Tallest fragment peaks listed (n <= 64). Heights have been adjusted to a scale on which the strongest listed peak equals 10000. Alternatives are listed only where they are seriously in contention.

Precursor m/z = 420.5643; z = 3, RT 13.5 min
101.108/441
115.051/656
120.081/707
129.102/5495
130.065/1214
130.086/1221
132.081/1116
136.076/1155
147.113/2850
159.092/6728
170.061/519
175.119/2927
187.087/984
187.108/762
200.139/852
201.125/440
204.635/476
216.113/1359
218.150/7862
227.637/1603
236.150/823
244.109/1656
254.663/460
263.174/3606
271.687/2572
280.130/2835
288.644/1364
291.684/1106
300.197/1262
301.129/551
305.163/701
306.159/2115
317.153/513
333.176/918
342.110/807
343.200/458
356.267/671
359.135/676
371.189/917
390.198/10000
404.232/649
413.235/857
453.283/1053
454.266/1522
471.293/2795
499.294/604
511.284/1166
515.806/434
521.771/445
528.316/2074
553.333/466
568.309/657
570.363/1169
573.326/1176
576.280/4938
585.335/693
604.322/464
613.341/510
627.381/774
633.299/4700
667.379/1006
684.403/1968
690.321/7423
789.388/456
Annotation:
| m/z | ion |
|---|---|
| 147.113 | y1+ +K |
| 218.150 | y2+ +A |
| 333.176 | y3+ +D |
| 390.198 | y4+ +G |
| 576.280 | y5+ +W |
| 288.644 | y5++ |
| 633.299 | y6+ +G |
| 317.153 | y6++ |
| 690.321 | y7+ +G |
| 789.388 | y8+ +V |
| 129.102 | b2++ +KK |
| 356.267 | b3+ +V |
| 471.293 | b4+ +D |
| 236.150 | b4++ |
| 570.363 | b5+ +V |
| 627.381 | b6+ +G |
| 684.403 | b7+ +G |
| 521.771 | b10++ +WGD |
| 130.086 | y1-NH3+ |
| 200.139 | y2-H2O+ |
| 201.125 | y2-NH3+ |
| 187.087 | y4-NH3++ |
| 280.130 | y5-NH3++ |
| 453.283 | b4-H2O+ |
| 454.266 | b4-NH3+ |
| 227.637 | b4-NH3++ |
| 553.333 | b5-NH3+ |
| 667.379 | b7-NH3+ |
| 101.108 | a1+ |
| 115.051 | GG internal |
| 216.113 | GW-CO internal |
| 244.109 | GW internal |
| 301.129 | GGW internal |
| 343.200 | KVD internal |
| 359.135 | WGD internal |
| 159.092 | imm W |
Sequences that fit:
- KKVDVGGWGDAK - 99%
Formula: C56H90N16O17; Theoretical neutral mass: 1258.6670 Da; Explained intensity: 72%; Bonds covered: 10 of 11; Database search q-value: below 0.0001; Protein match: Inorganic pyrophosphatase (ppa, F0RD79); Measured neutral mass: 1258.671 Da; Order taken from the database: none

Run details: Species listed for the study: Cellulophaga lytica and Pseudosulfitobacter pseudonitzschiae. Sample conditions: material: cells from agar colonies; medium: RMAR agar (1.2% agar). Cleaved with trypsin. Run on Orbitrap Exploris 480, fragmented with HCD.